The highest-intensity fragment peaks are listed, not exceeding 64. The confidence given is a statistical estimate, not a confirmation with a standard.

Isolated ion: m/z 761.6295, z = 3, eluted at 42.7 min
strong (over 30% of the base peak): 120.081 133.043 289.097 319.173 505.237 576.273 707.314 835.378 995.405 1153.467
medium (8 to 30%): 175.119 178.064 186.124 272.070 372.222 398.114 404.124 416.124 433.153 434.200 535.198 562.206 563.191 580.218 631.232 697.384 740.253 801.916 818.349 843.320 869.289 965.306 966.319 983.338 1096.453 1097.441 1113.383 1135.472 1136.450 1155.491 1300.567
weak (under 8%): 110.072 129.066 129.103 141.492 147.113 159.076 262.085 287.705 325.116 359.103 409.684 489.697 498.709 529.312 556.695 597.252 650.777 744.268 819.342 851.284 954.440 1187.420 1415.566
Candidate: QC(+57.02)SGFC(+57.02)ENFGTC(+57.02)QMAADGSR, confident
Elemental formula: C89H135N29O34S4 | Backbone bonds with an ion: 16 of 19 | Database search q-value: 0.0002 | Protein: Prolow-density lipoprotein receptor-related protein 1 (Lrp1, Q91ZX7) | Protein positions: 4308-4327 | Precursor neutral mass: 2281.867 Da | Stretches of unproven order: Q1-C2, S3-G4, G18-S19
What each peak is:
Imm-F	120.08
Imm-C(cam)	133.04
int(GT)	159.08
y1	175.12
int(TC(+57.02))	262.09
b2-NH3	272.07
b2	289.10
y3	319.17
b3-NH3	359.10
int(C(+57.02)EN)	404.12
b4-NH3	416.12
b4	433.15
y4	434.20
y9-NH3++	489.70
y5	505.24
b5-H2O	562.21
b5-NH3	563.19
y6	576.27
b5	580.22
y12++	650.78
y7	707.31
b6	740.25
y8-NH3	818.35
y8	835.38
y15-H2O++	843.32
b7-H2O	851.28
b7	869.29
b8-NH3	966.32
b8	983.34
y9	995.41
y10	1096.45
b9-NH3	1113.38
y11-H2O	1135.47
y11-NH3	1136.45
y11	1153.47
b10	1187.42

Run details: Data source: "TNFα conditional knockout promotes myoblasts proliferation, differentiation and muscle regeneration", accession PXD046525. This one is from Mus musculus. Recorded for this sample: material: primary myoblasts; genotype: floxed control (Tnf flox); time: 2 days differentiation; extract: cytoplasmic protein fraction. The enzyme used for digestion was trypsin. Precursors were fragmented using HCD; instrument: Orbitrap Exploris 480.